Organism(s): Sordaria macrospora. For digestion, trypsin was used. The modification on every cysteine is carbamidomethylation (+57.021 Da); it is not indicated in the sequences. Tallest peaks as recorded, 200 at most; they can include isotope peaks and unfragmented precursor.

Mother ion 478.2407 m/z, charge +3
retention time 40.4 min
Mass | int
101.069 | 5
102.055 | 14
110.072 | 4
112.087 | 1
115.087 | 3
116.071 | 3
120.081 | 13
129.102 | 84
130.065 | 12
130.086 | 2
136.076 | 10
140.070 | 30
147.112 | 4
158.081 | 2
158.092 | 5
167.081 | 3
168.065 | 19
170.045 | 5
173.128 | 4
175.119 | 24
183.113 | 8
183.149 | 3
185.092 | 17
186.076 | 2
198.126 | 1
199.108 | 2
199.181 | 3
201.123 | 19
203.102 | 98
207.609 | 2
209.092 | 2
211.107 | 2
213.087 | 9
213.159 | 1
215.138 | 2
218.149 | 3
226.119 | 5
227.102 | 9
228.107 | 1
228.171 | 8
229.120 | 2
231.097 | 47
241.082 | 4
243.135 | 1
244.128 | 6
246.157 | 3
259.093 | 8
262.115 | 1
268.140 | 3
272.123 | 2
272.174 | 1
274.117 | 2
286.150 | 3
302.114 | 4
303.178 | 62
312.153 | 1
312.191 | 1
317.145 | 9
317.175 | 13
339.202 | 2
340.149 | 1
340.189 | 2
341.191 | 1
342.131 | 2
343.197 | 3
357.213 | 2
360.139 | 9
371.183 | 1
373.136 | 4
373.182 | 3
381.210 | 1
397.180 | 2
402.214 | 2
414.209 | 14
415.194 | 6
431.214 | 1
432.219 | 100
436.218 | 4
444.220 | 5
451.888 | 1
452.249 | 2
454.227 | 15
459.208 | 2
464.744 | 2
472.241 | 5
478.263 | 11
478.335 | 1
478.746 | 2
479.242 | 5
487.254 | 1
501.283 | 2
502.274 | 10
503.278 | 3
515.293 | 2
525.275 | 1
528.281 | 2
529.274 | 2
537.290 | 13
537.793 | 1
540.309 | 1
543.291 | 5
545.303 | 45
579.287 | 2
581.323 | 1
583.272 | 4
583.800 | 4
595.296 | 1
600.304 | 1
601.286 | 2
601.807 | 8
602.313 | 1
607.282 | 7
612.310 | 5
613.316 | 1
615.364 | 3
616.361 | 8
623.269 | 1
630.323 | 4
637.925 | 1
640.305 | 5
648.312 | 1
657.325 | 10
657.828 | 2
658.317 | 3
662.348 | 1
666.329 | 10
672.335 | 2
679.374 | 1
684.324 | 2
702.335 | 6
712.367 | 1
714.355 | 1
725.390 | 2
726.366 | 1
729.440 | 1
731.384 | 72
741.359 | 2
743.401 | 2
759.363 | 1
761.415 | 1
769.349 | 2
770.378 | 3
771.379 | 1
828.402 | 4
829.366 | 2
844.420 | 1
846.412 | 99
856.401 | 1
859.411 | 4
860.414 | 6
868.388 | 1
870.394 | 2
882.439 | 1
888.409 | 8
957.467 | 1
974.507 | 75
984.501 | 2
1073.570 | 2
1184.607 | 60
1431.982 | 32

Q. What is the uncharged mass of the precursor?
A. Take the m/z, subtract 1.00728, multiply what remains by 3, and you get 1431.700 Da.

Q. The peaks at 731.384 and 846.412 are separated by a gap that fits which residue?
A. The step is 115.028; aspartate (D) has residue mass 115.027 and matches it.

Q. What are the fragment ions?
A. 175.119 y1 +R, 246.157 y2 +A, 303.178 y3 +G, 432.219 y4 +E, 545.303 y5 +L, 731.384 y6 +W, 846.412 y7 +D, 974.507 y8 +K, 1073.570 y9 +V, 537.290 y9++, 601.807 y10++ +E, 666.329 y11++ +E, 231.097 b2 +TE, 360.139 b3 +E, 459.208 b4 +V, 702.335 b6 +KD, 888.409 b7 +W, 158.092 y1-NH3, 286.150 y3-NH3, 414.209 y4-H2O, 415.194 y4-NH3, 207.609 y4-H2O++, 528.281 y5-NH3, 714.355 y6-NH3, 828.402 y7-H2O, 957.467 y8-NH3, 1184.607 y10-H2O, 657.325 y11-H2O++, 213.087 b2-H2O, 342.131 b3-H2O, 684.324 b6-H2O, 870.394 b7-H2O, 203.102 a2, 431.214 a4, 860.414 a7, 472.241 precursor-H2O+++, 201.123 internal-EV-CO, 211.107 internal-EV-H2O, 215.138 internal-LE-CO, 228.171 internal-VK, 229.120 internal-EV, 241.082 internal-EE-H2O, 243.135 internal-LE, 244.128 internal-KD, 259.093 internal-EE, 274.117 internal-DW-CO, 302.114 internal-DW, 339.202 internal-EVK-H2O, 343.197 internal-VKD, 357.213 internal-EVK, 529.274 internal-VKDW, 543.291 internal-KDWL, 102.055 Imm-E, 112.087 Imm-R-NH3, 537.793 y9++ M+1, 602.313 y10++ M+1, 657.828 y11-H2O++ M+1

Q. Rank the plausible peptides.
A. TEEVKDWLEGAR (99%)

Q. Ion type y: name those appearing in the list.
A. y1, y2, y3, y4, y5, y6, y7, y8, y9, y10 and y11.

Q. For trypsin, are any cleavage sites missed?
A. 1, C-terminal to K5.

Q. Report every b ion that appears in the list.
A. b2, b3, b4, b6 and b7.

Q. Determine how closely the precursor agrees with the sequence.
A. Since the calculated m/z is 478.2404, the error works out to +0.6 ppm.